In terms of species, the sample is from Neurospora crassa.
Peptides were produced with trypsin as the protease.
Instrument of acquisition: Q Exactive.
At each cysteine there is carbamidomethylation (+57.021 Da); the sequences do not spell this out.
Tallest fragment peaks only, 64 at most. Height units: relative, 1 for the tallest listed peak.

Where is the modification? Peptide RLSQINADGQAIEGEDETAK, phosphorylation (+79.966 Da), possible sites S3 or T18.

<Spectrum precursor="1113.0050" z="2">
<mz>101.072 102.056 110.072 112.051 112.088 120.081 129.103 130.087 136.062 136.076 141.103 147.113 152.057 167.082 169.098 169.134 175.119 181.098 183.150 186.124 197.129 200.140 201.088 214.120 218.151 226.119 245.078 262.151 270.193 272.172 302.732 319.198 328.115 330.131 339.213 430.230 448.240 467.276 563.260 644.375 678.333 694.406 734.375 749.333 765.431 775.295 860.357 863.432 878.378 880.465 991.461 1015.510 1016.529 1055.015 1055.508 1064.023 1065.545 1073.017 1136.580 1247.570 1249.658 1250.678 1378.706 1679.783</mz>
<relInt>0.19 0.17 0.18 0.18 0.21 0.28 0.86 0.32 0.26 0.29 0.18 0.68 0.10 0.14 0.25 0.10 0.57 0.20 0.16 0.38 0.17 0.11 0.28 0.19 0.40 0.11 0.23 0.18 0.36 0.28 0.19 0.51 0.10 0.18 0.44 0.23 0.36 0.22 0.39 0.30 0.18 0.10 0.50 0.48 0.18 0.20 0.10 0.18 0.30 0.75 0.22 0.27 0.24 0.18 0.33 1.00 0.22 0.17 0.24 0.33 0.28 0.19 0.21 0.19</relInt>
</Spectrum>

Fits S3, not T18: y3 at 319.198, y4 at 448.240 and y7 at 749.333. S3 carries the modification: RLS[Phospho]QINADGQAIEGEDETAK.

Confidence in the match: 99%
Peak identities: 1064.023 is p-H3PO4^2; 129.103 is y1-H2O; 880.465 is b8-H3PO4; 147.113 is y1; 319.198 is y3; 749.333 is y7; 339.213 is b3-H3PO4; 218.151 is y2; 448.240 is y4; 270.193 is b2; 1247.570 is y12; 130.087 is y1-NH3; 878.378 is y8; 1249.658 is b12-H3PO4; 1136.580 is b11-H3PO4; 245.078 is ED internal; 430.230 is y4-H2O; 467.276 is b4-H3PO4; 1065.545 is b10-H3PO4; 991.461 is y9; 1378.706 is b13-H3PO4; 112.088 is immonium R-NH3; 101.072 is immonium Q; 1679.783 is b16-H3PO4; 678.333 is b5; 765.431 is b7-H3PO4; 102.056 is immonium E; 200.140 is y2-H2O; 694.406 is b6-H3PO4; 860.357 is y8-H2O